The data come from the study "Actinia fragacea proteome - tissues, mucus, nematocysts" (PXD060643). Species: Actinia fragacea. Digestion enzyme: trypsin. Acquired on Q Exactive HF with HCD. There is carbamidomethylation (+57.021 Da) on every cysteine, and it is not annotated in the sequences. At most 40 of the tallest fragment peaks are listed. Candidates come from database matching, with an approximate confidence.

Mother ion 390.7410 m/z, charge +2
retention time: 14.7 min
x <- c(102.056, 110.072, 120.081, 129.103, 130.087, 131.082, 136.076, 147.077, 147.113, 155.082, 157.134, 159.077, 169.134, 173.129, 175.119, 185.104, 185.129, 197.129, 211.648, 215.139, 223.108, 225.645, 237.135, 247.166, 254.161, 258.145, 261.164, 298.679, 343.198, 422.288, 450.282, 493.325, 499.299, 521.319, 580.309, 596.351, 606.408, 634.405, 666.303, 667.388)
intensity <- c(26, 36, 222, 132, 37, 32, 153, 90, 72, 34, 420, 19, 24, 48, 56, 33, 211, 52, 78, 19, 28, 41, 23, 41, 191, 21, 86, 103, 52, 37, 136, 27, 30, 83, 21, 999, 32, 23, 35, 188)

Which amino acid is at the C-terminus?
Glycine, written G.

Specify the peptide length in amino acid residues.
8 amino acid residues.

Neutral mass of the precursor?
779.467 Da, which is the difference m/z − 1.00728 multiplied by 2.

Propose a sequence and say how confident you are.
IAPRPVAG 99%

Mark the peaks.
y6 596.35
a2 157.13
b2 185.13
internal PR 254.16
y7 667.39
internal PRPV 450.28
y6++ 298.68
y2 147.08
internal PRPVA 521.32
y4 343.20
internal PV 197.13
a6 606.41
y5 499.30
internal PV-CO 169.13
b6 634.41

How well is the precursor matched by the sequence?
The calculated m/z comes out at 390.7400, for an error of +2.7 ppm.

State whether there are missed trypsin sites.
None.

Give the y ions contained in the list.
y2, y4, y5, y6 and y7.